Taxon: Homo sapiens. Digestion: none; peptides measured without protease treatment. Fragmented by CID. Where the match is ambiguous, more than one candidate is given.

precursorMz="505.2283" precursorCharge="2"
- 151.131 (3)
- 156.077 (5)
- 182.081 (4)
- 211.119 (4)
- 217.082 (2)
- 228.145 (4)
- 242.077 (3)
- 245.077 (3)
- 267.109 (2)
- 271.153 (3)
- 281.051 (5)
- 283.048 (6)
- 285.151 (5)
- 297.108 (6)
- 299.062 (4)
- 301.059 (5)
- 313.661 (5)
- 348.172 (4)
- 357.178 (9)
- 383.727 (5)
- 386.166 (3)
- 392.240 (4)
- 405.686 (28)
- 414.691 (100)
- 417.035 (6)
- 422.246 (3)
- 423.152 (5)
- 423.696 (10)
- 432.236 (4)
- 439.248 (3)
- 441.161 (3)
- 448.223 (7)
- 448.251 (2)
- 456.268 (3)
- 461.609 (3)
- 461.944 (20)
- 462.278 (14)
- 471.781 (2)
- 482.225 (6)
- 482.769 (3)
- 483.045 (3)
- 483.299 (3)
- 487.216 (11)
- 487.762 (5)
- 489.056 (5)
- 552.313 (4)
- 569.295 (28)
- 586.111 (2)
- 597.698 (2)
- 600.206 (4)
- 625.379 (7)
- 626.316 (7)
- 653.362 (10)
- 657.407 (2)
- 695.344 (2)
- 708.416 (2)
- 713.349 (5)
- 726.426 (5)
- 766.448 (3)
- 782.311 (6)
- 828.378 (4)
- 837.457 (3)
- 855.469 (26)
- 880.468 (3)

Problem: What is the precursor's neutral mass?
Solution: With 1.00728 as the proton mass, (m/z − 1.00728) × 2 = 1008.442 Da.

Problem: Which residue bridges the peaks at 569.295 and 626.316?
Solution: A difference of 57.021 is observed; it matches glycine (G), residue mass 57.021.

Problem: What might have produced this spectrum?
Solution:
1) ARFGHGSDY | secure

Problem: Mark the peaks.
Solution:
414.691 → b8²⁺
405.686 → b8-H2O²⁺
569.295 → b5
357.178 → b7²⁺
626.316 → b6
782.311 → y7
297.108 → y2
423.152 → y4-H2O
713.349 → b7
313.661 → b6²⁺
285.151 → b5²⁺
432.236 → b4
211.119 → b2-NH3
348.172 → b7-H2O²⁺
828.378 → b8
228.145 → b2
182.081 → y1
441.161 → y4
695.344 → b7-H2O
Apparently also in the isolation window: ARNGLLTEH (2+), giving y1 156.077, y3 386.166, b6 625.379, b7 726.426, b8 855.469